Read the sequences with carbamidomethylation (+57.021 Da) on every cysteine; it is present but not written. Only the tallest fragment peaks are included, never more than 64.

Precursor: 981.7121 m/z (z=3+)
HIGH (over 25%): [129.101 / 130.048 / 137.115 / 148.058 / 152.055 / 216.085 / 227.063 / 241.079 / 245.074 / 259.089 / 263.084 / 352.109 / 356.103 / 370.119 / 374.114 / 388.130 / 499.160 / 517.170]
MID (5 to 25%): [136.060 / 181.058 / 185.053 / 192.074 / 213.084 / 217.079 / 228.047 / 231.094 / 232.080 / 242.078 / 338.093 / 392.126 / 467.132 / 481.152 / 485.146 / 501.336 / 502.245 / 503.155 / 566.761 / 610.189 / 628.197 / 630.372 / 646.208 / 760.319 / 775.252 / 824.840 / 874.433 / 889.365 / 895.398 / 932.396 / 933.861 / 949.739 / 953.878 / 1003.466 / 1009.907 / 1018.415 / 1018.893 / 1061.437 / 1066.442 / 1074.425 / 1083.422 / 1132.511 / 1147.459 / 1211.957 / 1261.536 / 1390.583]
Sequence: K[+8.0142]K[+8.0142]VEEEDEEEEEEEEEEEEEEDE
ID confidence: 99%
Formula: C103[13C]12H171N21[15N]4O64 | Calculated monoisotopic mass: 2942.1179 Da | Share of listed intensity explained: 64% | Bonds covered: 18 of 22 | Neutral mass: 2942.114 Da
Ions assigned:
- 148.06: y1
- 263.08: y2
- 392.13: y3
- 137.12: b2++
- 501.34: b4
- 630.37: b5
- 874.43: b7
- 1003.47: b8
- 502.25: b8++
- 1132.51: b9
- 566.76: b9++
- 1261.54: b10
- 1390.58: b11
- 760.32: b12++
- 824.84: b13++
- 889.37: b14++
- 953.88: b15++
- 1018.42: b16++
- 1147.46: b18++
- 1211.96: b19++
- 130.05: y1-H2O
- 245.07: y2-H2O
- 374.11: y3-H2O
- 503.16: y4-H2O
- 1009.91: b16-NH3++
- 1074.43: b17-NH3++
- 231.09: EE-CO internal
- 241.08: EE-H2O internal
- 259.09: EE internal
- 370.12: EEE-H2O internal
- 388.13: EEE internal
- 517.17: EEEE internal
- 242.08: EE-H2O internal M+1

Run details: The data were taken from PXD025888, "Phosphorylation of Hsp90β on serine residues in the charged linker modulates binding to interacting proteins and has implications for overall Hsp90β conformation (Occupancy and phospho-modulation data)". Biological source: Homo sapiens. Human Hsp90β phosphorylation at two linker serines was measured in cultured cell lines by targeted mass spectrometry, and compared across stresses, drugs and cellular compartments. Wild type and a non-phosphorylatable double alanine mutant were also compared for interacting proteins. Acquisition instrument: Orbitrap Fusion.